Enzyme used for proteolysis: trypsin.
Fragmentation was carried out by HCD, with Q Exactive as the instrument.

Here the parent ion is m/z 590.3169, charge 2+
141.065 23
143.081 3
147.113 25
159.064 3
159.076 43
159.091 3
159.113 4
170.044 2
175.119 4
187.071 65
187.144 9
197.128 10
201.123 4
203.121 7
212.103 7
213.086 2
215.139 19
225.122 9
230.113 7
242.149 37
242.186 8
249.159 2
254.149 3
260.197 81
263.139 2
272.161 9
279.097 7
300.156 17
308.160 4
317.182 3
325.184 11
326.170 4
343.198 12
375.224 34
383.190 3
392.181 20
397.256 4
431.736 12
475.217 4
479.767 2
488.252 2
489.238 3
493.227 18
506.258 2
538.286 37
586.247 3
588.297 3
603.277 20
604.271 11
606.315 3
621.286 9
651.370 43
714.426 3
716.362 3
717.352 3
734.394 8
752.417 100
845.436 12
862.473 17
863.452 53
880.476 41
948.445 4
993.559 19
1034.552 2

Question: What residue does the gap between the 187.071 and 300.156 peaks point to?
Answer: The step is 113.085; leucine or isoleucine (L/I) has residue mass 113.084 and matches it.

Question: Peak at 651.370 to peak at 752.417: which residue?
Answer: Observed 101.047, residue mass 101.048, matched to threonine (T).

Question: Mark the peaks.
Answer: 147.11 = y1; 159.08 = a2; 187.07 = b2; 187.14 = int. TL-28; 197.13 = int. TL-18; 212.10 = int. QT-18; 215.14 = int. TL; 230.11 = int. QT; 242.15 = int. IQ; 242.19 = y2-18; 260.20 = y2; 272.16 = a3; 279.10 = int. YD; 300.16 = b3; 317.18 = y5-18^2; 325.18 = int. IQT-18; 343.20 = int. IQT; 375.22 = y3; 392.18 = int. LYD; 431.74 = y7-18^2; 493.23 = int. TLYD; 506.26 = int. QTLY; 538.29 = y4; 651.37 = y5; 752.42 = y6; 862.47 = y7-18; 863.45 = y7-17; 880.48 = y7; 993.56 = y8

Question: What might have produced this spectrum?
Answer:
#1 GEIQTLYDLK (confidence 99%)

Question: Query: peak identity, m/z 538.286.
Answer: Peak at m/z 538.286, assigned y4: the last 4 residues (YDLK), charge 1+.

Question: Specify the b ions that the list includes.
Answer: b2 and b3.